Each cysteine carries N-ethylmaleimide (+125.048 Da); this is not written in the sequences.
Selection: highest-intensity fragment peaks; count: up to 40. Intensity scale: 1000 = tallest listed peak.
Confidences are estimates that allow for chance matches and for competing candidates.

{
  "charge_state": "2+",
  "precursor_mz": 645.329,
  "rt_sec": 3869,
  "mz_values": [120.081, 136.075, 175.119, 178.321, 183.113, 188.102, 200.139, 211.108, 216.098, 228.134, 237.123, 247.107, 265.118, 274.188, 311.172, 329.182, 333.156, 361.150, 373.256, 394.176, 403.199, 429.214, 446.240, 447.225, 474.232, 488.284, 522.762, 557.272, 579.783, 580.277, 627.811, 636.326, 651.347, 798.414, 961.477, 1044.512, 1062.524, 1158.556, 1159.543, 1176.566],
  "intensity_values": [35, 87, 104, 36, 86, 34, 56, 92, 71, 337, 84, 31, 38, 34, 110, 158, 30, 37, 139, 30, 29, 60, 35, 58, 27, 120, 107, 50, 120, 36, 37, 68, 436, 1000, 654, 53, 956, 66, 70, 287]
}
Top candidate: INTYFYDVVR
P(correct): 0.99
Mods: none
Molecular formula: C61H88N14O17
Calculated mass: 1288.6452 Da
Explained intensity: 92%
Backbone bonds with an ion: 9 of 9
Precursor neutral mass: 1288.643 Da
Residues whose order the peaks leave open: none
Annotated peaks:
m/z 798.41: y6
m/z 1062.52: y8
m/z 961.48: y7
m/z 651.35: y5
m/z 228.13: b2
m/z 1176.57: y9
m/z 329.18: b3
m/z 373.26: y3
m/z 579.78: y9-H2O(2+)
m/z 488.28: y4
m/z 311.17: b3-H2O
m/z 522.76: y8-H2O(2+)
m/z 175.12: y1
m/z 211.11: b2-NH3
m/z 136.08: imm(Y)
m/z 237.12: int(TY-CO)
m/z 216.10: int(NT)
m/z 1159.54: y9-NH3
m/z 636.33: precursor-H2O(2+)
m/z 1158.56: y9-H2O
m/z 200.14: a2
m/z 1044.51: y8-H2O
m/z 265.12: int(TY)
m/z 580.28: y9-NH3(2+)
m/z 120.08: imm(F)
m/z 274.19: y2
m/z 188.10: int(NT-CO)
m/z 247.11: int(TY-H2O)
m/z 474.23: b4-H2O

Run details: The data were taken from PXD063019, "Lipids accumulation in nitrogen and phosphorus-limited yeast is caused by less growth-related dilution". The study covers Yarrowia lipolytica and Rhodotorula toruloides. The protein sample was treated with trypsin for digestion. Which fragmentation method? HCD.